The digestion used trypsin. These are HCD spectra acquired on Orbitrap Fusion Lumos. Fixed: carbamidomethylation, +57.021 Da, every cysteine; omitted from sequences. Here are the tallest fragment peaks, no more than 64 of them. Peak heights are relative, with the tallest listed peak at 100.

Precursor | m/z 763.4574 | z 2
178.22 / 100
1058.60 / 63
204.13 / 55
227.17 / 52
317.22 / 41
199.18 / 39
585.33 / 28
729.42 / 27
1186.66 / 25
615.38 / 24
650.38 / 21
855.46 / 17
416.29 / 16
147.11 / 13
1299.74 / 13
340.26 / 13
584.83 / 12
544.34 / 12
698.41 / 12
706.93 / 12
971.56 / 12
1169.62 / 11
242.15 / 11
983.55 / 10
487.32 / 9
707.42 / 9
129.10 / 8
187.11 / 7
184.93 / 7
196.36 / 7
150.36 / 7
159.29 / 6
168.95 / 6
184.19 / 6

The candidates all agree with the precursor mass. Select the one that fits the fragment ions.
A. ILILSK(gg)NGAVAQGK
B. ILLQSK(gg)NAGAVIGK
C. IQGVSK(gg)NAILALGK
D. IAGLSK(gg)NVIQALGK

Choice B (ILLQSK(gg)NAGAVIGK).

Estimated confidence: 0.99
Fragment assignments: 1058.60 -> y10 | 204.13 -> y2 | 227.17 -> b2 | 317.22 -> y3 | 199.18 -> a2 | 729.42 -> y8 | 1186.66 -> y11 | 615.38 -> y7 | 650.38 -> y12^2+ | 416.29 -> y4 | 147.11 -> y1 | 1299.74 -> y12 | 340.26 -> b3 | 584.83 -> y11-H2O^2+ | 544.34 -> y6 | 971.56 -> y9 | 1169.62 -> y11-NH3 | 242.15 -> LQ internal | 487.32 -> y5 | 129.10 -> y1-H2O | 187.11 -> y2-NH3